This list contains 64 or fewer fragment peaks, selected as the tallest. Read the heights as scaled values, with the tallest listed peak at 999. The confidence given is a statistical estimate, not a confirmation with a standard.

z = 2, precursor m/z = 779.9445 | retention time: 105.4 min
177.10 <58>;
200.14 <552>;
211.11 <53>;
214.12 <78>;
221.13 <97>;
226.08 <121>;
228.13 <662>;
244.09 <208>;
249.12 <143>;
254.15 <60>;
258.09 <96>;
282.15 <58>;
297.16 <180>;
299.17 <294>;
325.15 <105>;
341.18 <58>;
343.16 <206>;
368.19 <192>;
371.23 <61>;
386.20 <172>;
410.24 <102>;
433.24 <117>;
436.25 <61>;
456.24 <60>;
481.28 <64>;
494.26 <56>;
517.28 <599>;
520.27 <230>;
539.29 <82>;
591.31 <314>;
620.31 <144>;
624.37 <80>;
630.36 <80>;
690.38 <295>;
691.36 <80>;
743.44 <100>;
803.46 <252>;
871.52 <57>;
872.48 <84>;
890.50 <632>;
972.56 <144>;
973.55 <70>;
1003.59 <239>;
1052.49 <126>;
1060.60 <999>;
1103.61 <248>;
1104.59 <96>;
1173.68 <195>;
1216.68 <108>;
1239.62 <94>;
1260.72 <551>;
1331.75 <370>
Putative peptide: NLASLGLSLVASGGTAK (0.99)
Modifications: none | Formula: C67H119N19O23 | Theoretical neutral mass: 1557.8726 Da | Explained intensity: 64% | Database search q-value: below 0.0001 | Source protein: Bifunctional purine biosynthesis protein ATIC (Atic, G3I1V4) | Protein positions: 23-39 | Observed mass: 1557.874 Da | Stretches of unproven order: N1-L2, G13-K17
Ion assignments: 200.14 is a2+, 211.11 is b2-NH3+, 228.13 is b2+, 282.15 is b3-NH3+, 299.17 is b3+, 368.19 is b4-H2O+, 371.23 is internal-SLGL, 386.20 is b4+, 433.24 is y5+, 481.28 is b5-H2O+, 520.27 is y6+, 539.29 is b6-NH3+, 591.31 is y7+, 690.38 is y8+, 803.46 is y9+, 872.48 is y10-H2O+, 890.50 is y10+, 1003.59 is y11+, 1060.60 is y12+, 1173.68 is y13+, 1260.72 is y14+, 1331.75 is y15+
Likely also present: ENVIMTQILPC[Carbamidomethyl]IK [z=2] - 244.09 is b2+, 343.16 is b3+, 517.28 is y4+, 630.36 is y5+, 972.56 is y8+, 1216.68 is y10+

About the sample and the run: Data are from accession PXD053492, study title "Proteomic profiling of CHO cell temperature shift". Sampled organism(s): Cricetulus griseus. The sample: strain: CHO-K1 (monoclonal antibody producing); material: cells; medium: SFM-II; treatment: temperature shift to 31 °C. The peptides result from digestion with trypsin. Measured on Orbitrap Eclipse (HCD).